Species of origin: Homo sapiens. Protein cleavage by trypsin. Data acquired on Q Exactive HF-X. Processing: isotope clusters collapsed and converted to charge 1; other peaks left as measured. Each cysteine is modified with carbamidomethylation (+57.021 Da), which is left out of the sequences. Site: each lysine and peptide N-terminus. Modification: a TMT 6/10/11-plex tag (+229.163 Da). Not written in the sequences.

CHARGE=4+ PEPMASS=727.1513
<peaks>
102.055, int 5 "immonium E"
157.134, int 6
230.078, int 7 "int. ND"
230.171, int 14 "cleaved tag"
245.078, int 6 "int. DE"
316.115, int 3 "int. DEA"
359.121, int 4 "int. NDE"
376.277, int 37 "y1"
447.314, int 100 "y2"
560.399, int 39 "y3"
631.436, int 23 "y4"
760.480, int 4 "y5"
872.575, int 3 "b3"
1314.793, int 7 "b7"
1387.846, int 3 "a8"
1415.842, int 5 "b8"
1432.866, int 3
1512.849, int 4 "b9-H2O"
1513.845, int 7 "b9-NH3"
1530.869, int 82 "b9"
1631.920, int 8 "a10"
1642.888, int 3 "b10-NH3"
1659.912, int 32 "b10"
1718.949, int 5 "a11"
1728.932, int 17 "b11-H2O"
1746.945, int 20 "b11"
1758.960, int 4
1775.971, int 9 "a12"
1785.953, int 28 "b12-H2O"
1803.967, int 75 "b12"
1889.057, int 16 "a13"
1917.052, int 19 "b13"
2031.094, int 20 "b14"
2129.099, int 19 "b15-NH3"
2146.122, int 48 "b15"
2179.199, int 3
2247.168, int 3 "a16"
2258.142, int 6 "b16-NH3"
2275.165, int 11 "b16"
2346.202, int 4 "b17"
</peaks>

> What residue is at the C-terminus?
Residue: lysine (K).

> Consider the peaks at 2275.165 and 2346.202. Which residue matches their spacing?
Observed 71.037, residue mass 71.037, matched to alanine (A).

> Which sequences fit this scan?
RKELSQNTDESGLNDEAIAK
Probability: 99%

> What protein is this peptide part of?
Replication factor C subunit 1 (RFC1, P35251), residues 186 to 205.

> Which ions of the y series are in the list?
y1, y2, y3, y4 and y5.